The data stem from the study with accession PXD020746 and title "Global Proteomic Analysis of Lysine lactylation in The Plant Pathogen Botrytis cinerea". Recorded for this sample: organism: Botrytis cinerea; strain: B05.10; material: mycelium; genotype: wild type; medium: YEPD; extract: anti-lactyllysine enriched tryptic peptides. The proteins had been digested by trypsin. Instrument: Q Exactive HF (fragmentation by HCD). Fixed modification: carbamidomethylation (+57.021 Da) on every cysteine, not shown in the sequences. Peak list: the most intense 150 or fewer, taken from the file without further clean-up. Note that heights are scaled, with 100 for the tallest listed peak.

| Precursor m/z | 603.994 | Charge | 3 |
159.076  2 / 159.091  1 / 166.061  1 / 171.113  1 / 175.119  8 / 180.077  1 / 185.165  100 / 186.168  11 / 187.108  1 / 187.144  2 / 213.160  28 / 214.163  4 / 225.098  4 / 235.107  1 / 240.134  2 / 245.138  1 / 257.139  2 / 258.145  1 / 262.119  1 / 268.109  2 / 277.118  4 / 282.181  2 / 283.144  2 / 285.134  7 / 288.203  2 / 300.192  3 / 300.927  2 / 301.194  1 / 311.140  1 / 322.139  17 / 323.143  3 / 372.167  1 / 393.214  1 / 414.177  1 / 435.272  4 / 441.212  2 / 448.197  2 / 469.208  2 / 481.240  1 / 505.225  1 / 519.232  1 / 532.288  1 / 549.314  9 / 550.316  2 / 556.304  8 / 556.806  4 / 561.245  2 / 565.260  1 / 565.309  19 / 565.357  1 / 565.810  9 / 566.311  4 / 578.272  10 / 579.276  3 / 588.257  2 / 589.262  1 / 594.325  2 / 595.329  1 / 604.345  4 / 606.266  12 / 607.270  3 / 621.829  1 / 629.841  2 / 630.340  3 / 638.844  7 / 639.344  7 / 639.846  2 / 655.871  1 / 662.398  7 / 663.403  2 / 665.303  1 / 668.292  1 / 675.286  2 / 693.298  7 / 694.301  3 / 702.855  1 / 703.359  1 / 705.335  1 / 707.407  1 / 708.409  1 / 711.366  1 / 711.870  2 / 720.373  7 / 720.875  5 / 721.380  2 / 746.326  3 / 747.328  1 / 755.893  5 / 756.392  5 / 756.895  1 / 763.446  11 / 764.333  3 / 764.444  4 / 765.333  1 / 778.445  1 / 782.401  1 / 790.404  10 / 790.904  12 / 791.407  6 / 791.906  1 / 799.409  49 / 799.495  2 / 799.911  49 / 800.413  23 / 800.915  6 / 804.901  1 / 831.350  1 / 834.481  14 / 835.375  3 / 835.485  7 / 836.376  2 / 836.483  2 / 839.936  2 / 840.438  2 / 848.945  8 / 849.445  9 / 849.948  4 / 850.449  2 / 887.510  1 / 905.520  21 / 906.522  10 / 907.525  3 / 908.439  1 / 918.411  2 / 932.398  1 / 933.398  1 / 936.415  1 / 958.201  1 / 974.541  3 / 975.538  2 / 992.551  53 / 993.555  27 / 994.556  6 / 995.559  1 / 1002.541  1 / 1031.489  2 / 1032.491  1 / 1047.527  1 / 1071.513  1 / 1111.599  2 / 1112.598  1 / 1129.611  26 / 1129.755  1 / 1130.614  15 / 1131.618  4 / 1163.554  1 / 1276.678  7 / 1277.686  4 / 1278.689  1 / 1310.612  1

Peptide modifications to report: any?
None.

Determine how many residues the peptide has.
It has 16 residues.

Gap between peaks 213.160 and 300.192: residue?
The match is serine (S): gap 87.032, residue mass 87.032.

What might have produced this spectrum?
LVSAYFHSAATLNFIR
P(correct): 0.99

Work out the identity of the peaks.
175.119: y1, 288.203: y2, 435.272: y3, 549.314: y4, 662.398: y5, 763.446: y6, 834.481: y7, 905.520: y8, 992.551: y9, 1129.611: y10, 565.309: y10^2, 1276.678: y11, 638.844: y11^2, 720.373: y12^2, 755.893: y13^2, 799.409: y14^2, 848.945: y15^2, 213.160: b2, 300.192: b3, 1047.527: b10, 532.288: y4-NH3, 887.510: y8-H2O, 974.541: y9-H2O, 1111.599: y10-H2O, 556.304: y10-H2O^2, 629.841: y11-H2O^2, 711.366: y12-H2O^2, 790.404: y14-H2O^2, 839.936: y15-H2O^2, 282.181: b3-H2O, 185.165: a2, 159.076: int SA, 187.108: int VS, 225.098: int HS, 235.107: int AY, 240.134: int VSA-H2O, 257.139: int FH-CO, 258.145: int VSA, 262.119: int NF, 283.144: int YF-CO, 285.134: int FH, 311.140: int YF, 322.139: int SAY, 372.167: int FHS, 448.197: int YFH, 469.208: int SAYF, 519.232: int AYFH, 186.168: a2+i, 214.163: b2+i, 301.194: b3+i, 323.143: int SAY+i, 550.316: y4+i, 556.806: y10-H2O^2+i, 565.810: y10^2+i, 566.311: y10^2+2i, 630.340: y11-H2O^2+i, 639.344: y11^2+i, 639.846: y11^2+2i, 663.403: y5+i, 711.870: y12-H2O^2+i, 720.875: y12^2+i, 721.380: y12^2+2i, 756.392: y13^2+i, 756.895: y13^2+2i, 764.444: y6+i, 790.904: y14-H2O^2+i, 791.407: y14-H2O^2+2i, 791.906: y14-H2O^2+3i, 799.911: y14^2+i, 800.413: y14^2+2i, 800.915: y14^2+3i, 835.485: y7+i, 836.483: y7+2i, 840.438: y15-H2O^2+i, 849.445: y15^2+i, 849.948: y15^2+2i, 850.449: y15^2+3i, 906.522: y8+i, 907.525: y8+2i, 975.538: y9-H2O+i, 993.555: y9+i, 994.556: y9+2i, 995.559: y9+3i, 1112.598: y10-H2O+i, 1130.614: y10+i, 1131.618: y10+2i, 1277.686: y11+i, 1278.689: y11+2i

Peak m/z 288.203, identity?
m/z 288.203, ion y2, the last 2 residues (IR), charge 1+.

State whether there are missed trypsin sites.
No missed cleavages.

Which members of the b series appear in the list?
b2, b3 and b10.